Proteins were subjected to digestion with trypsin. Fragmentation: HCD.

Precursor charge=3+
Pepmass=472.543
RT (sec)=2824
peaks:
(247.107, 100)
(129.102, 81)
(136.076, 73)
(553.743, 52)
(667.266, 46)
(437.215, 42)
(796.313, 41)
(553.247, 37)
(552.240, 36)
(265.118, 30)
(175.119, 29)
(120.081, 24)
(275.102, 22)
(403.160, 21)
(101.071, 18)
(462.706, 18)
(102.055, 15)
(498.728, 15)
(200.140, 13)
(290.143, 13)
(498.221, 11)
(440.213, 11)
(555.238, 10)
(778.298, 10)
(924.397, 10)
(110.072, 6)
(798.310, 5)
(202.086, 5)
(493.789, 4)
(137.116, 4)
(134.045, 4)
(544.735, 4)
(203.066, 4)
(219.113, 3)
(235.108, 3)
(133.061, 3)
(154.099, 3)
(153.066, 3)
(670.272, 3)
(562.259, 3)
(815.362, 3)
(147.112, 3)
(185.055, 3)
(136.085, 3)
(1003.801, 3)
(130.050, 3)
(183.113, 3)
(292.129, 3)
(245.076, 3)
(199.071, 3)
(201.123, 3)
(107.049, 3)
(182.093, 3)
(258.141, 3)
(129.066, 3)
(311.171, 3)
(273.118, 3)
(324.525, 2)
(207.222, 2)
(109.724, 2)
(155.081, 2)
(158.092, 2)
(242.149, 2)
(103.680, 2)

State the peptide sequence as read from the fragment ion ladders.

Precursor m/z = 472.543, charge = 3+, neutral mass = 1414.607 Da.

y series read C-terminus first; origin at water plus a proton (19.018):
y1 175.119: +156.101 = R
y2 290.143: +115.024 = D
y3 437.215: +147.072 = F
y4 552.240: +115.025 = D
y5 667.266: +115.026 = a mass that would fit D
y6 796.313: +129.047 = E
y7 924.397: +128.084 = K
Gap from the last y ion to MH+: 491.22 = a gap, left open

Sequence with mass gaps: {491.22}KE{115.026}DFDR.

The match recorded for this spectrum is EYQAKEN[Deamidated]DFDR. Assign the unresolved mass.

EYQA weighs 491.202, for the gap of 491.22.
N[Deamidated] weighs 115.027, for the gap of 115.026.
Calculated mass 1414.600 Da; observed 1414.607 Da.

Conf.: 0.99
Annotated peaks: Q immonium at 101.071, a1 at 102.055, F immonium at 120.081, Y immonium at 136.076, y1-NH3 at 158.092, y1 at 175.119, internal AK at 200.140, y3 2+ at 219.113, internal EN[Deamidated] at 245.076, a2 at 265.118, y2-NH3 at 273.118, b2-H2O at 275.102, y2 at 290.143, internal YQ at 292.129, b3-H2O at 403.160, y3 at 437.215, y7 2+ at 462.706, y8 2+ at 498.221, y4 at 552.240, y9-H2O 2+ at 553.247, y9-NH3 2+ at 553.743, y9 2+ at 562.259, y5 at 667.266, y6-H2O at 778.298, y6 at 796.313, y7 at 924.397